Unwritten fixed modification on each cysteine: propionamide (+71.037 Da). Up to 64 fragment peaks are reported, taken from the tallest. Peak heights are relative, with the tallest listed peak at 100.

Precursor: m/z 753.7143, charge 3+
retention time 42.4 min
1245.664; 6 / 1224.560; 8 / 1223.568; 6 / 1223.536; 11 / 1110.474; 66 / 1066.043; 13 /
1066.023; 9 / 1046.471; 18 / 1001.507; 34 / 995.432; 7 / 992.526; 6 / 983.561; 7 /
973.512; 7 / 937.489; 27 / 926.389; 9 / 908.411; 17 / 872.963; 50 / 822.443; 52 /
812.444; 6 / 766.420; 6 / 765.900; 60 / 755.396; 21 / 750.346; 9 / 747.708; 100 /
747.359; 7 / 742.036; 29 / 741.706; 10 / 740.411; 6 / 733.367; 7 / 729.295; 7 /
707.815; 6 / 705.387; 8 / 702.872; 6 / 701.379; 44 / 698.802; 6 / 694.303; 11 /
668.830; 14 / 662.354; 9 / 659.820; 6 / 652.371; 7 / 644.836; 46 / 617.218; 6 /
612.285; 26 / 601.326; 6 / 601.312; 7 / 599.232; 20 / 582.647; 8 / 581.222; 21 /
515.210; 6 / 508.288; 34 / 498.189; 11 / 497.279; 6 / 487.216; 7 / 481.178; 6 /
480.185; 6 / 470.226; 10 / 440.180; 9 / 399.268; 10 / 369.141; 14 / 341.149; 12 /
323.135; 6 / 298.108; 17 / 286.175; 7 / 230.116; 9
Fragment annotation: {"a2": 230.116, "b3-NH3": 298.108, "b4-NH3": 369.141, "a5": 487.216, "b5-NH3": 498.189, "y9^2": 508.288, "b5": 515.210, "b6-NH3": 599.232, "y11^2": 601.312, "y12^2": 644.836, "y13^2": 701.379, "y6": 705.387, "precursor-H2O^3": 747.708, "y14^2": 765.900, "y15^2": 822.443, "y16^2": 872.963, "y17^2": 937.489, "y19^2": 1001.507, "y20^2": 1066.043}
Possible identities:
  QEGAETLELSADGRPVTTQTR, probability 0.99
Chemical formula: C92H155N29O37; Theoretical neutral mass: 2258.1139 Da; Mass error: +3.2 ppm; Intensity explained: 53%; Taxon: Homo sapiens; Measured neutral mass: 2258.121 Da; Residues whose order the peaks leave open: G3-A4, A11-D12, G13-P15, V16-R21

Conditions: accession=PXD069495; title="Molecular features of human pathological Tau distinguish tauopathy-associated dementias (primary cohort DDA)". The sample material stems from Homo sapiens. Sample conditions: material: cerebral cortex; clinical group: Alzheimer disease; extract: sarkosyl-insoluble fraction. Digested with trypsin. The peptides were measured on timsTOF Pro.